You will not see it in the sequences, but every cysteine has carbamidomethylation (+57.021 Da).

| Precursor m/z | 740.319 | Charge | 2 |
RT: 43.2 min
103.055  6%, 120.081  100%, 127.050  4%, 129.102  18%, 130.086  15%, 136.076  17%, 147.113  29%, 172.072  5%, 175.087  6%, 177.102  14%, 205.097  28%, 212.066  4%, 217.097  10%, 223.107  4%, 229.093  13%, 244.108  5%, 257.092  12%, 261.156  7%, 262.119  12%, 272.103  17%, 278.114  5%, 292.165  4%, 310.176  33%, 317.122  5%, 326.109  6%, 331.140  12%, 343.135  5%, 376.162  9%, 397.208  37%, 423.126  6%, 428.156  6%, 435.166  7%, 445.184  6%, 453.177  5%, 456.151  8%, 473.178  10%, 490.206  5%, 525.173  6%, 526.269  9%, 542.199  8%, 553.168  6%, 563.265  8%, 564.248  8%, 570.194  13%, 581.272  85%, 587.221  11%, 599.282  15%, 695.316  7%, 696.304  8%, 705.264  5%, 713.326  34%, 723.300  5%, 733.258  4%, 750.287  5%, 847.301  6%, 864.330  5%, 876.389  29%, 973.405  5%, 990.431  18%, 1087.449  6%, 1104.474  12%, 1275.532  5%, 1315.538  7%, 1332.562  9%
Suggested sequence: FGGNNNYNW[Oxidation]SYK (prob. 0.90)
Calculated monoisotopic mass: 1478.6215 Da; Share of listed intensity explained: 76%; Bond coverage: 11 of 11; From protein: Outer membrane protein (PBR_0331, D8DXY2); Location: 493-504; Order not fixed by the main ion series: none
Interpreted peaks: imm F at 120.081 | y1-H2O at 129.102 | y1-NH3 at 130.086 | imm Y at 136.076 | y1 at 147.113 | GN internal at 172.072 | a2 at 177.102 | b2 at 205.097 | NN internal at 229.093 | b3-H2O at 244.108 | b3 at 262.119 | NY internal at 278.114 | y2-H2O at 292.165 | y2 at 310.176 | NW[Oxidation] internal at 317.122 | NNN internal at 343.135 | b4 at 376.162 | y3 at 397.208 | W[Oxidation]SY-H2O internal at 435.166 | W[Oxidation]SY internal at 453.177 | b5-NH3 at 473.178 | b5 at 490.206 | y4-H2O at 581.272 | b6-NH3 at 587.221 | y4 at 599.282 | y5-H2O at 695.316 | y5-NH3 at 696.304 | y5 at 713.326 | b7-NH3 at 750.287 | b8-NH3 at 864.330 | y6 at 876.389 | y7-NH3 at 973.405 | y7 at 990.431 | y8-NH3 at 1087.449 | y8 at 1104.474 | y10 at 1275.532 | y11 at 1332.562

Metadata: In terms of species, the sample is from Segatella baroniae B14. Sample details: strain: B14; material: cells; medium: M2-B. Digestion was done with trypsin. Instrument: Q Exactive HF, HCD.